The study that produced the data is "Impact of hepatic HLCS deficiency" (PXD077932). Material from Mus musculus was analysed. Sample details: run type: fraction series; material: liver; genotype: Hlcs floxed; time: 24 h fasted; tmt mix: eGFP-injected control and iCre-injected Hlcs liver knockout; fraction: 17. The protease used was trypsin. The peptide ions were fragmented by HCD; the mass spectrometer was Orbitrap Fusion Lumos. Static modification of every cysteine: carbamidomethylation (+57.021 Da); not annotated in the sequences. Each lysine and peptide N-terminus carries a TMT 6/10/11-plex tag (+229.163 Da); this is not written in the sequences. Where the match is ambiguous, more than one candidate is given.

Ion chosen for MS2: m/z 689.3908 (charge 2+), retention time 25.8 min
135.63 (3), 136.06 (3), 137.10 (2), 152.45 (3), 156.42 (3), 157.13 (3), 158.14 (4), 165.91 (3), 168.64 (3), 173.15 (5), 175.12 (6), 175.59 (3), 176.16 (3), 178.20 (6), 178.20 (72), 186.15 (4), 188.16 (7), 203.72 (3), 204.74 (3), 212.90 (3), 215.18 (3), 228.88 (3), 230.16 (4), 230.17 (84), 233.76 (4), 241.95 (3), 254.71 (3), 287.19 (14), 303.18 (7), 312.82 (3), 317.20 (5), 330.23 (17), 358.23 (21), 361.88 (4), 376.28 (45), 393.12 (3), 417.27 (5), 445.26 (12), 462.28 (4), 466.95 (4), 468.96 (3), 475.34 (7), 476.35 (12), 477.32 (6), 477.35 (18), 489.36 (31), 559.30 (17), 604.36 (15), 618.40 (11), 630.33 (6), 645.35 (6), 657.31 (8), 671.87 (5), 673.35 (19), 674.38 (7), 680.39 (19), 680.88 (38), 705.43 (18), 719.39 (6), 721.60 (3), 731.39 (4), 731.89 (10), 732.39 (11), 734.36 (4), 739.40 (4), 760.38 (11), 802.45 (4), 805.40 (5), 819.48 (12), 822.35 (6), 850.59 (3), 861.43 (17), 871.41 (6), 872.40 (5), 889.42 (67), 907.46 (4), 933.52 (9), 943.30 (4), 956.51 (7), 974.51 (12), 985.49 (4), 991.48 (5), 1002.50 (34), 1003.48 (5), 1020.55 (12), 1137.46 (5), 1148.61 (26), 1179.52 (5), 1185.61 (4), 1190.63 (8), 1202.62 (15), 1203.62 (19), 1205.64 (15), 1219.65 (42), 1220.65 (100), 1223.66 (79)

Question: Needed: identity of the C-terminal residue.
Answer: Lysine [K].

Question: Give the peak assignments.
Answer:
m/z 376.28: y1 +K
m/z 489.36: y2 +I
m/z 618.40: y3 +E
m/z 705.43: y4 +S
m/z 819.48: y5 +N
m/z 933.52: y6 +N
m/z 1020.55: y7 +S
m/z 287.19: b1 +G
m/z 358.23: b2 +A
m/z 445.26: b3 +S
m/z 559.30: b4 +N
m/z 673.35: b5 +N
m/z 760.38: b6 +S
m/z 889.42: b7 +E
m/z 1002.50: b8 +I
m/z 802.45: y5-NH3
m/z 871.41: b7-H2O
m/z 872.40: b7-NH3
m/z 985.49: b8-NH3
m/z 330.23: a2
m/z 417.27: a3
m/z 645.35: a5
m/z 732.39: a6
m/z 861.43: a7
m/z 974.51: a8
m/z 680.39: p-H2O++
m/z 680.88: p-NH3++
m/z 230.17: intact tag

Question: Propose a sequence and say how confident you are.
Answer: GASNNSEIK (confidence 0.99)

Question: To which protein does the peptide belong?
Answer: Ubiquitin-protein ligase E3A (Ube3a, O08759), residues 100 to 108.